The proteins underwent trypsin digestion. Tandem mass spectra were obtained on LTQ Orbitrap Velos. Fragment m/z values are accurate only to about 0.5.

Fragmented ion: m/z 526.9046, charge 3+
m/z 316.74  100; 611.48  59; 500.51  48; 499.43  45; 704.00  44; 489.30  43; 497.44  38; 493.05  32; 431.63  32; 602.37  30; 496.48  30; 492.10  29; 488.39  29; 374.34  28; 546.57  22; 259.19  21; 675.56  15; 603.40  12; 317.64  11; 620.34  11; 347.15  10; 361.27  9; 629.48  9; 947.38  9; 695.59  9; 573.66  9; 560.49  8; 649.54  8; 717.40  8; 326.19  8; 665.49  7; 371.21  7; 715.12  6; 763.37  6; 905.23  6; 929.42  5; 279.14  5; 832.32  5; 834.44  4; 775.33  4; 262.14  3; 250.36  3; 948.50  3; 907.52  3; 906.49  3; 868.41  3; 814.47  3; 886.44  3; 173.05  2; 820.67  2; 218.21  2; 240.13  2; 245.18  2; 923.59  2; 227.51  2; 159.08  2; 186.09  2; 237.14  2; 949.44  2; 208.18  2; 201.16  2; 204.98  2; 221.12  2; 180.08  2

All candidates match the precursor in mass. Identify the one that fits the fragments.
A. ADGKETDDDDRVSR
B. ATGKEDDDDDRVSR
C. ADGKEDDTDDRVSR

B, that is, ATGKEDDDDDRVSR. Match counts for b and y ions: 11 for A, 17 for B and 7 for C.

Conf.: 99%
Ion assignments:
173.05: b2
245.18: y2-NH3
259.19: y4^2
262.14: y2
316.74: y5^2
361.27: y3
374.34: y6^2
431.63: y7^2
489.30: y8^2
546.57: y9^2
602.37: b6
603.40: b6+i
611.48: y10^2
675.56: y11^2
704.00: y12^2
717.40: b7
832.32: b8
929.42: b9-H2O
947.38: b9
948.50: b9+i